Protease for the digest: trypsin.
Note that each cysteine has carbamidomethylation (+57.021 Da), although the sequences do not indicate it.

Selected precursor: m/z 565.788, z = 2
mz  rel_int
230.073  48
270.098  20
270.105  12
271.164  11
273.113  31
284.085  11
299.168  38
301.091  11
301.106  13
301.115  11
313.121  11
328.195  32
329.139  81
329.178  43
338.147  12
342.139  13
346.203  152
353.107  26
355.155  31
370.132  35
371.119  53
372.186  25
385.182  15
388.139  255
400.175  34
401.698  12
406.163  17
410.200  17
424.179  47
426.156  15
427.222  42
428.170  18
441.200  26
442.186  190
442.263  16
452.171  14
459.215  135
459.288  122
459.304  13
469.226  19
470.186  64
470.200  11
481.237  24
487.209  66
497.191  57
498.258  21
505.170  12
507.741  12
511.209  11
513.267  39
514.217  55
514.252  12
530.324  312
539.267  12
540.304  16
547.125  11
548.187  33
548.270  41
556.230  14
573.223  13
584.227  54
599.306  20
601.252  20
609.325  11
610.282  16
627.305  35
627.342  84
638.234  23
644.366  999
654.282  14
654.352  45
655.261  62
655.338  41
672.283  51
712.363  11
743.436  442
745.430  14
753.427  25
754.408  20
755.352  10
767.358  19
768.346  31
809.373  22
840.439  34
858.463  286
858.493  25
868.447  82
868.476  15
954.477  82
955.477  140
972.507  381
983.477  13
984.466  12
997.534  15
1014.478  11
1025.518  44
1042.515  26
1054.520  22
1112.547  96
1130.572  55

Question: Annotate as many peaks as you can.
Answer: 230.073 (int. ND), 273.113 (b3), 299.168 (int. NAL), 328.195 (y3-H2O), 329.178 (y3-NH3), 346.203 (y3), 370.132 (b4-H2O), 371.119 (b4-NH3), 388.139 (b4), 442.263 (y4-NH3), 459.215 (a5), 459.288 (y4), 470.186 (b5-NH3), 487.209 (b5), 513.267 (y10-H2O²⁺), 530.324 (y5), 584.227 (b6-NH3), 601.252 (b6), 627.342 (y6-NH3), 644.366 (y6), 654.282 (b7-H2O), 655.261 (b7-NH3), 672.283 (b7), 743.436 (y7), 767.358 (b8-H2O), 768.346 (b8-NH3), 840.439 (y8-H2O), 858.463 (y8), 954.477 (y9-H2O), 955.477 (y9-NH3), 972.507 (y9), 984.466 (b10), 1025.518 (y10-H2O), 1130.572 (precursor)

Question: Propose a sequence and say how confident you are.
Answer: SANDVNALQAK
How sure: secure, 99%
Next best: none in contention

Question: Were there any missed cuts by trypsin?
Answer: No.

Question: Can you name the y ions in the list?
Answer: y3, y4, y5, y6, y7, y8 and y9.

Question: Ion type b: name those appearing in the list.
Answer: b3, b4, b5, b6, b7 and b10.